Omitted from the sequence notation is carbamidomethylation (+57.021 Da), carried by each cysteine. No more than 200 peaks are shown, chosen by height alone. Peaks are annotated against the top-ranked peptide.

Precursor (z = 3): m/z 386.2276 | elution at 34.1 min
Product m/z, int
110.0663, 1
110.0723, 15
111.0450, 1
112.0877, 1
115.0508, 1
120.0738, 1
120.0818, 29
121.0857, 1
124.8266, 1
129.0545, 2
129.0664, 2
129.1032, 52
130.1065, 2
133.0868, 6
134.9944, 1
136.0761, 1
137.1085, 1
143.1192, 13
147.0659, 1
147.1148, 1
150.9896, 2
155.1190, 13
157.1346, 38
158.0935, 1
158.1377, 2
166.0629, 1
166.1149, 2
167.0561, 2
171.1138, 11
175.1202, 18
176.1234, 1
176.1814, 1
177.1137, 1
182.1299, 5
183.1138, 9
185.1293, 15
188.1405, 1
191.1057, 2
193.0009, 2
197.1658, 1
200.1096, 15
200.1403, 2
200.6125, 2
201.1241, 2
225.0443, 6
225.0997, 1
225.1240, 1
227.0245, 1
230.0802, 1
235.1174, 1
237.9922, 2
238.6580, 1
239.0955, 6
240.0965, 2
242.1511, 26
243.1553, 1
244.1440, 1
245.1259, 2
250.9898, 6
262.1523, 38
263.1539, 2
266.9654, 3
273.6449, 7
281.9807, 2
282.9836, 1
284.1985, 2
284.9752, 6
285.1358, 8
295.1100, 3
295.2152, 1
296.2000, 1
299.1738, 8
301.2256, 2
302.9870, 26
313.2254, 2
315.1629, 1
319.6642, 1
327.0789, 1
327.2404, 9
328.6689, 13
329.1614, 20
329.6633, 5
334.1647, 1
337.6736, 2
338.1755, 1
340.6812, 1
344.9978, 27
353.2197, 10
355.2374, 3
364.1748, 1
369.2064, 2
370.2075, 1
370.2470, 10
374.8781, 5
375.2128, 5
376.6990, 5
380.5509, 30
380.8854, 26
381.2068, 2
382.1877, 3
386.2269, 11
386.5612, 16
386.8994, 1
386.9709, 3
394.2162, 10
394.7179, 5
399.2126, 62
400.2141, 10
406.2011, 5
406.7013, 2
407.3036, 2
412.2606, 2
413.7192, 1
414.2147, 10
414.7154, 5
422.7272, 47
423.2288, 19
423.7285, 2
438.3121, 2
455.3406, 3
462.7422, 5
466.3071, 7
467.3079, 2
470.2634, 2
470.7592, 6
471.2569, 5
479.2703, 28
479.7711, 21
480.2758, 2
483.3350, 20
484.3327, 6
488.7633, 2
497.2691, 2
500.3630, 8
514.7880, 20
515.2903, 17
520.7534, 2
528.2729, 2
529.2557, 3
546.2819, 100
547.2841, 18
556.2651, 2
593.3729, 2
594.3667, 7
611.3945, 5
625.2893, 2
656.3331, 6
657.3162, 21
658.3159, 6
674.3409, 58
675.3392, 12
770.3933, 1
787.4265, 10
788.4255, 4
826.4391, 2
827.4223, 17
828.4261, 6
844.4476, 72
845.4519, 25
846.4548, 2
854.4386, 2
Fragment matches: 175.1202 is y1 | 262.1523 is y2 | 399.2126 is y3 | 200.1096 is y3^2 | 546.2819 is y4 | 273.6449 is y4^2 | 674.3409 is y5 | 337.6736 is y5^2 | 787.4265 is y6 | 394.2162 is y6^2 | 844.4476 is y7 | 422.7272 is y7^2 | 479.2703 is y8^2 | 514.7880 is y9^2 | 200.1403 is b2 | 313.2254 is b3 | 370.2470 is b4 | 483.3350 is b5 | 611.3945 is b6 | 158.0935 is y1-NH3 | 244.1440 is y2-H2O | 245.1259 is y2-NH3 | 382.1877 is y3-NH3 | 191.1057 is y3-H2O^2 | 528.2729 is y4-H2O | 529.2557 is y4-NH3 | 656.3331 is y5-H2O | 657.3162 is y5-NH3 | 328.6689 is y5-H2O^2 | 329.1614 is y5-NH3^2 | 770.3933 is y6-NH3 | 826.4391 is y7-H2O | 827.4223 is y7-NH3 | 413.7192 is y7-H2O^2 | 414.2147 is y7-NH3^2 | 470.2634 is y8-H2O^2 | 470.7592 is y8-NH3^2 | 182.1299 is b2-H2O | 183.1138 is b2-NH3 | 295.2152 is b3-H2O | 296.2000 is b3-NH3 | 353.2197 is b4-NH3 | 177.1137 is b4-NH3^2 | 466.3071 is b5-NH3 | 594.3667 is b6-NH3 | 380.5509 is parent-NH3^3 | 386.2269 is parent^3 | 143.1192 is internal LG-CO | 157.1346 is internal AL-CO | 171.1138 is internal LG | 185.1293 is internal AL | 225.0997 is internal HS | 242.1511 is internal LQ | 284.1985 is internal LGL | 285.1358 is internal FH | 299.1738 is internal GLQ | 355.2374 is internal ALGL | 412.2606 is internal LGLQ | 110.0723 is imm. H | 112.0877 is imm. R-NH3 | 120.0818 is imm. F | 121.0857 is imm. F M+1 | 158.1377 is internal AL-CO M+1 | 176.1234 is y1 M+1 | 200.6125 is y3^2 M+1 | 243.1553 is internal LQ M+1 | 263.1539 is y2 M+1 | 329.6633 is y5-NH3^2 M+1 | 338.1755 is y5^2 M+1 | 380.8854 is parent-NH3^3 M+1 | 386.5612 is parent^3 M+1 | 386.8994 is parent^3 M+2 | 394.7179 is y6^2 M+1 | 400.2141 is y3 M+1 | 414.7154 is y7-NH3^2 M+1 | 423.2288 is y7^2 M+1 | 423.7285 is y7^2 M+2 | 467.3079 is b5-NH3 M+1 | 471.2569 is y8-NH3^2 M+1 | 479.7711 is y8^2 M+1 | 480.2758 is y8^2 M+2 | 515.2903 is y9^2 M+1 | 547.2841 is y4 M+1 | 658.3159 is y5-NH3 M+1 | 675.3392 is y5 M+1 | 788.4255 is y6 M+1 | 828.4261 is y7-NH3 M+1 | 845.4519 is y7 M+1 | 846.4548 is y7 M+2
Interpretation: KALGLQFHSR
Probability correct: 0.99
Alternatives: none in contention
Modifications: none; Calculated monoisotopic mass: 1155.6513 Da; Explained intensity: 80%; Bonds covered: 9 of 9; Protein: Mitochondrial import inner membrane translocase subunit TIM44 (TIMM44, O43615); Position in protein: 359-368; Organism: Homo sapiens; Precursor neutral mass: 1155.661 Da

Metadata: The sample material stems from Homo sapiens. Fragmented using HCD.